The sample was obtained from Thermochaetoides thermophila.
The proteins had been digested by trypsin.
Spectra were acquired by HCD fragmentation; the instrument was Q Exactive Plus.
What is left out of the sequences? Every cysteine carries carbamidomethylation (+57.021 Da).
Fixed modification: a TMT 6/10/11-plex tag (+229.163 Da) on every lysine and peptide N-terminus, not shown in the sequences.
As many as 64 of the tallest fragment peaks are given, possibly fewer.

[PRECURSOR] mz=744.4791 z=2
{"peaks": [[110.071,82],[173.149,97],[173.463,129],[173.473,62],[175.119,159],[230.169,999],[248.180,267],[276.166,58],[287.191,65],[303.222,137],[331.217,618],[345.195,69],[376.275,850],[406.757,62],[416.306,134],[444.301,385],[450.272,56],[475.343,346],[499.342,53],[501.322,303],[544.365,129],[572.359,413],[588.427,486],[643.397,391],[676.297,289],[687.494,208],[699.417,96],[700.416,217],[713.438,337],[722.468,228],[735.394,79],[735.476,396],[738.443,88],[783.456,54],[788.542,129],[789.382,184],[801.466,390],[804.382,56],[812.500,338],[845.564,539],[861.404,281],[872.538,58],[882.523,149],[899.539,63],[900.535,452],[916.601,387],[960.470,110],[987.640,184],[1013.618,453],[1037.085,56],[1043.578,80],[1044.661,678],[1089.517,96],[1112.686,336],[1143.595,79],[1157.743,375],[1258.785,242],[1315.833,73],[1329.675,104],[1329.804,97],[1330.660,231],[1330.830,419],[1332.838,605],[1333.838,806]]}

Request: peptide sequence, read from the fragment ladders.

Given a precursor m/z of 744.4791 and a charge of 2+, the neutral mass equals 1486.944 Da.

y-ion series, C-terminus onward, starting at 19.018 (water plus a proton):
y1 376.275: +357.257 = K(+229.16)
y2 475.343: +99.068 = V
y3 588.427: +113.084 = L/I
y4 687.494: +99.067 = V
y5 788.542: +101.048 = T
y6 845.564: +57.022 = G
y7 916.601: +71.037 = A
y8 987.640: +71.039 = A
y9 1044.661: +57.021 = G
y10 1157.743: +113.082 = L/I
Interval from the last y ion to the full peptide (MH+): 330.21 = T with the terminal +229.16

From the N-terminus, the b series, with one proton (1.007) as its origin:
b1 331.217: +330.210 = T with the terminal +229.16
b2 444.301: +113.084 = L/I
b3 501.322: +57.021 = G
b4 572.359: +71.037 = A
b5 643.397: +71.038 = A
b6 700.416: +57.019 = G
b7 801.466: +101.050 = T
b8 900.535: +99.069 = V
b9 1013.618: +113.083 = L/I
b10 1112.686: +99.068 = V
Last b -> MH+ - H2O (whole peptide): 357.25 = K(+229.16)

TIGAAGTVLVK, calculated mass 1486.949 Da, is the peptide that was matched. The masses do not tell L from I, so that choice is not read from the ladders.

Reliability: 99%
Identified fragments:
- 230.169: cleaved tag
- 303.222: a1
- 331.217: b1
- 376.275: y1
- 416.306: a2
- 444.301: b2
- 475.343: y2
- 501.322: b3
- 544.365: a4
- 572.359: b4
- 588.427: y3
- 643.397: b5
- 687.494: y4
- 700.416: b6
- 735.476: p-H2O(2+)
- 783.456: b7-H2O
- 788.542: y5
- 801.466: b7
- 845.564: y6
- 872.538: a8
- 882.523: b8-H2O
- 900.535: b8
- 916.601: y7
- 987.640: y8
- 1013.618: b9
- 1044.661: y9
- 1112.686: b10
- 1157.743: y10
Apparently also in the isolation window: VVAVDVSSGVEVGGEQSVER, charge 3, m/z 744.40; its peaks: y1 175.119, b3 499.342, b5 713.438, y7 804.382, y8 861.404, b7 899.539, y9 960.470, y10 1089.517